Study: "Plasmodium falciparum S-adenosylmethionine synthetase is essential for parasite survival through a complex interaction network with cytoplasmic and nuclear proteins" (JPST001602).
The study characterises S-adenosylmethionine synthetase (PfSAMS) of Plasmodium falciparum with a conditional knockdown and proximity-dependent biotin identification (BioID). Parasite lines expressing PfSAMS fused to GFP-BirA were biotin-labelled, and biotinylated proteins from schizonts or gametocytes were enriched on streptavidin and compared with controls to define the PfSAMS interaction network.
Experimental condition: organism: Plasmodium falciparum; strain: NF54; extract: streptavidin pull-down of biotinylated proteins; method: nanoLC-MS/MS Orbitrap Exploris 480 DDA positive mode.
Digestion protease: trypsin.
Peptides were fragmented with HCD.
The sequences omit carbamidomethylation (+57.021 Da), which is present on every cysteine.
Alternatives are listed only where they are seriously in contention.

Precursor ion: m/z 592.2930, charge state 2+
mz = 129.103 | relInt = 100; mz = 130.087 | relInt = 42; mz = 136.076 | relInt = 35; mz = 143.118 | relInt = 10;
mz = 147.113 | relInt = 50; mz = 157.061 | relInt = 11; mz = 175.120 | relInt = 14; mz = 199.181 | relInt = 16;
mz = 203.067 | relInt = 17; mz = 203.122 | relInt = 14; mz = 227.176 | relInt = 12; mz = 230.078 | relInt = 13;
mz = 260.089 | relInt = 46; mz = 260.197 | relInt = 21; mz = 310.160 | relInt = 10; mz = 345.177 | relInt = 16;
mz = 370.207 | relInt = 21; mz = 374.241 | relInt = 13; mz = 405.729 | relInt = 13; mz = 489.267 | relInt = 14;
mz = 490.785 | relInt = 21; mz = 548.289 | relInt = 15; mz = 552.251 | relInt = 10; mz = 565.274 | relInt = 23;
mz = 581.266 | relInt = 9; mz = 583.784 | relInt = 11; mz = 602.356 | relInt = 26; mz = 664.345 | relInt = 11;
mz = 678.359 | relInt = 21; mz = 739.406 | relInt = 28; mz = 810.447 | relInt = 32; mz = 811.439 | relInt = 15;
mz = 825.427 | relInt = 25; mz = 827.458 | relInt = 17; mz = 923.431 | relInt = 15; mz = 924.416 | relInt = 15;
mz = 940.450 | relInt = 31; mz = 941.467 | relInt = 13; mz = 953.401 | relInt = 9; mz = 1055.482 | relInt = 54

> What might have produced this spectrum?
KDDFIFNER (high, 99%)

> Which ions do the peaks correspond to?
y1	175.120
b5^2	310.160
y4	565.274
p-NH3^2	583.784
y5	678.359
y6	825.427
y7-NH3	923.431
y7	940.450
y8	1055.482

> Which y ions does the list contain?
y1, y4, y5, y6, y7 and y8.

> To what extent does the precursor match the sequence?
A theoretical m/z of 592.2907 puts the error at +3.8 ppm.